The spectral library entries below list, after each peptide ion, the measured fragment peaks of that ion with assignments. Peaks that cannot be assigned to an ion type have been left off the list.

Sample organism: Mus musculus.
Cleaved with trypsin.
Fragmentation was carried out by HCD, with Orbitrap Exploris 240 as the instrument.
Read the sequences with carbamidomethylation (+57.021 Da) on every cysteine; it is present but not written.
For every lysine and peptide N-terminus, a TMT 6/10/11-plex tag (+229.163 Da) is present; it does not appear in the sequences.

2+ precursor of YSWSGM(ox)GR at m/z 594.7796
112.085; 0.05 [imm R-NH3]
136.074; 0.02 [imm Y]
158.090; 0.10 [y1-NH3+]
159.089; 0.03 [imm W]
175.116; 0.13 [y1+]
215.111; 0.06 [y2-NH3+]
230.166; 0.28 [tag ion]
232.137; 0.09 [y2+]
365.233; 0.11 [a1+]
372.193; 0.02 [y4-CH4SO+]
393.227; 0.09 [b1+]
452.264; 0.04 [a2+]
459.224; 0.03 [y5-CH4SO+]
480.258; 0.10 [b2+]
562.779; 1.00 [prec-CH4SO++]
638.340; 0.13 [a3+]
645.301; 0.05 [y6-CH4SO+]
648.324; 0.02 [b3-H2O+]
666.335; 0.07 [b3+]
725.370; 0.06 [a4+]
732.330; 0.15 [y7-CH4SO+]
735.353; 0.02 [b4-H2O+]
753.365; 0.09 [b4+]
792.374; 0.03 [b5-H2O+]
810.385; 0.16 [b5+]
893.422; 0.04 [b6-CH4SO+]
950.436; 0.02 [b7-CH4SO+]
ID confidence: 99%